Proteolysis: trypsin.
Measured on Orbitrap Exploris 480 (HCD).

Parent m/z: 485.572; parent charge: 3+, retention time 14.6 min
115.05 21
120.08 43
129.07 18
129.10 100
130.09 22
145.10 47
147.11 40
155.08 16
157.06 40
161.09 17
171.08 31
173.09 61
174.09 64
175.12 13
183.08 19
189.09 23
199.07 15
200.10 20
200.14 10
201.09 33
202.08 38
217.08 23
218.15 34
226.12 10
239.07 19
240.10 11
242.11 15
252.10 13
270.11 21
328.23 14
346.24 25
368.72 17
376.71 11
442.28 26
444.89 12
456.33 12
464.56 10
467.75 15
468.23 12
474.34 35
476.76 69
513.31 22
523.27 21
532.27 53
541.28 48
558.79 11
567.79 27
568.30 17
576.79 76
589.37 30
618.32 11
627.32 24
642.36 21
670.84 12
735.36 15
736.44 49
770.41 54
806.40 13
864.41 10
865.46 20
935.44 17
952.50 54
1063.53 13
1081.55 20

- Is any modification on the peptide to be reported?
  None.

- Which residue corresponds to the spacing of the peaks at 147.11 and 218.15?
  The spacing of 71.04 matches alanine (A), whose residue mass is 71.04.

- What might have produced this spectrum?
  {"NSTAESEFDKKAK": "near certain, 99%"}

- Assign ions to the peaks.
  129.10 y1-18, 576.79 y10^2+, 476.76 y8^2+, 174.09 a2, 173.09 int(TA), 952.50 y8, 532.27 y9-18^2+, 736.44 y6, 541.28 y9^2+, 145.10 int(TA-28), 120.08 immonium F, 147.11 y1, 202.08 b2, 474.34 y4, 218.15 y2, 201.09 int(AE), 171.08 int(ST-18), 589.37 y5, 567.79 y10-18^2+, 346.24 y3, 627.32 y11^2+, 189.09 int(ST), 217.08 int(ES), 130.09 y1-17, 1081.55 y9, 183.08 int(AE-18), 161.09 int(ST-28), 368.72 y6^2+, 155.08 int(TA-18), 467.75 y8-18^2+, 199.07 int(ES-18), 328.23 y3-18, 1063.53 y9-18, 456.33 y4-18, 670.84 y12^2+, 618.32 y11-18^2+, 200.14 y2-18
Probable co-eluting peptide: AQQEAPAVR [z=2] - 175.12 y1, 200.10 b2, 442.28 y4, 513.31 y5, 642.36 y6, 770.41 y7